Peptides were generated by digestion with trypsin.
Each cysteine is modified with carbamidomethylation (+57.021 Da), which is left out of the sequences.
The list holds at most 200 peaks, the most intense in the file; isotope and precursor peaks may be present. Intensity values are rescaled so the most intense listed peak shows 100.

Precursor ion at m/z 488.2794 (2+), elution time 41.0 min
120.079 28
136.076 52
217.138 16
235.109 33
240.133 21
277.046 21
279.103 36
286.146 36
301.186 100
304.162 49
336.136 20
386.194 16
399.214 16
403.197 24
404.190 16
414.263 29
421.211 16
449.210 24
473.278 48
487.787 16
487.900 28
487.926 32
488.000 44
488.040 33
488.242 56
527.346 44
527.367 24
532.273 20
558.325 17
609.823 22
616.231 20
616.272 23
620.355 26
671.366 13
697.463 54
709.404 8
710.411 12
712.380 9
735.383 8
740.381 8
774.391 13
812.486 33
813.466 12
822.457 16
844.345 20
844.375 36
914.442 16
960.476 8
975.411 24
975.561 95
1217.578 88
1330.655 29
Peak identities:
301.186 y3
697.463 y7
136.076 immonium Y
527.346 y5
279.103 b2
812.486 y8
449.210 b4
421.211 a4
Proposed peptide: YDGIILPGK
Estimated confidence: very likely
Competing matches: none in contention
Modifications: none; Elemental formula: C46H74N10O13; Mass error: +0.6 ppm; Share of listed intensity explained: 24%; Backbone bonds with an ion: 4 of 8; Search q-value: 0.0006; From protein: Large ribosomal subunit protein uL5 (Rpl11, Q9CXW4); Species: Mus musculus; Measured neutral mass: 974.544 Da; Order not shown by the fragments: G3-I4, P7-K9